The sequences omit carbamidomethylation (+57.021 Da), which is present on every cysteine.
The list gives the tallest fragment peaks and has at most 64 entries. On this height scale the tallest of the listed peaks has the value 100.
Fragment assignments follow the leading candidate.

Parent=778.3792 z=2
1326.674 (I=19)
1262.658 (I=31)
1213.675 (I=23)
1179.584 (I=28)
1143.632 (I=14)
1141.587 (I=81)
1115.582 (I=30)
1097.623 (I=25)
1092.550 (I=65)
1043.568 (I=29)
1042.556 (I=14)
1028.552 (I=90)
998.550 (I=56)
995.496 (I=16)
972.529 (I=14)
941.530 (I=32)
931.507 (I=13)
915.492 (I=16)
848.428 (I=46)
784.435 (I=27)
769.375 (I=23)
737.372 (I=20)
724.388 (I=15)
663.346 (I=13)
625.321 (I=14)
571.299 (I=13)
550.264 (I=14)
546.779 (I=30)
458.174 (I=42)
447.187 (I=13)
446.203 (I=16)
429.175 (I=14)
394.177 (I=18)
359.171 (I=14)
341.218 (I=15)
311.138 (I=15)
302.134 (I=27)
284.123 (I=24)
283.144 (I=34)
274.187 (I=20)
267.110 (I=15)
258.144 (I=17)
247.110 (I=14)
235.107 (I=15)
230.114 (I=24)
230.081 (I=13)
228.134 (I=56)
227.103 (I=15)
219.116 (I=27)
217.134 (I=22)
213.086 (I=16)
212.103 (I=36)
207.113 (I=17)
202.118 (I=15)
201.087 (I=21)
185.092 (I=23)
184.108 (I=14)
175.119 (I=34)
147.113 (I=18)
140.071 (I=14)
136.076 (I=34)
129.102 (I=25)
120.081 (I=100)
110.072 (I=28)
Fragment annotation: 175.119 = y1, 274.187 = y2, 550.264 = y4, 663.346 = y5, 848.428 = y7, 995.496 = y8, 1092.550 = y9, 546.779 = y9^2+, 1179.584 = y10, 230.114 = b2, 784.435 = y7-CH4SO, 1028.552 = y9-CH4SO, 1115.582 = y10-CH4SO, 1262.658 = y11-CH4SO, 212.103 = b2-H2O, 213.086 = b2-NH3, 359.171 = b3-H2O, 446.203 = b4-H2O, 447.187 = b4-NH3, 202.118 = a2, 769.375 = parent-H2O^2+, 120.081 = imm(F)
Assignment: QTFSPFGQIM(+15.99)EVR
Reliability: very high
Error: -4.0 ppm; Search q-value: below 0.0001; Source protein: Cytotoxic granule associated RNA binding protein TIA1 (tia1, Q7ZVY0); Protein positions: 222-234; Taxon: Danio rerio

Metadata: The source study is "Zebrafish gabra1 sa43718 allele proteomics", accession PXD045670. Sample source (organism): Danio rerio. TCA precipitation, PreOmics iST tryptic digestion, C18 nanoLC (180 min gradient), Q Exactive Plus DDA top10 positive mode, label-free spectral counts. Sample conditions: material: whole brain homogenate. Peptides were produced with trypsin as the protease.